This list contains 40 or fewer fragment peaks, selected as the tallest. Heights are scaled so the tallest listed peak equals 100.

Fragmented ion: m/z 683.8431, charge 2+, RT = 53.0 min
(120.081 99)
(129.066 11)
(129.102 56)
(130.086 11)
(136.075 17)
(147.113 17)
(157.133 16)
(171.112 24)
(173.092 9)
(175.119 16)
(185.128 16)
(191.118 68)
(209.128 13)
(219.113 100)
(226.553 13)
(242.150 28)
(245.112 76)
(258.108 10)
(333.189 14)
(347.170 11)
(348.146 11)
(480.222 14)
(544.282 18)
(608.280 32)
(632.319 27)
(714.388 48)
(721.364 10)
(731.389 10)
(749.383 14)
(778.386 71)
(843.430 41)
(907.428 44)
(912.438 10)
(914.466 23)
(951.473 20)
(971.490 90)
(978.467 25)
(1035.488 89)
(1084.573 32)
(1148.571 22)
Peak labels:
- 120.081: F immonium
- 129.066: int(GA)
- 157.133: int(AL-CO)
- 171.112: int(LG)
- 175.119: y1
- 185.128: int(AL)
- 191.118: a2
- 219.113: b2
- 242.150: int(IQ)
- 258.108: int(GAE)
- 333.189: y3
- 480.222: y4
- 544.282: y5-CH4SO
- 608.280: y5
- 714.388: y7-CH4SO
- 721.364: y6
- 778.386: y7
- 843.430: y8-CH4SO
- 907.428: y8
- 914.466: y9-CH4SO
- 971.490: y10-CH4SO
- 978.467: y9
- 1035.488: y10
- 1084.573: y11-CH4SO
- 1148.571: y11
Likeliest peptide: FALGAEGIQM[+15.9949]GTR [99%]
Modified residues: oxidation on M10 | Elemental formula: C58H95N17O19S | Share of listed intensity explained: 75% | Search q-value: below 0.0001 | Source protein: Enoyl-(Acyl-carrier-protein) reductase II (Ferpe_0889, H9UBV8) | Species: Fervidobacterium pennivorans | Termini: one end was not made by the enzyme | Order taken from the database: F1-A2, G11-T12

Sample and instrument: The specimen is from Fervidobacterium pennivorans DSM 9078. The sample: strain: DSM 9078; genome: CP003260. Protein cleavage by trypsin. Note that the instrument was Orbitrap Exploris 480.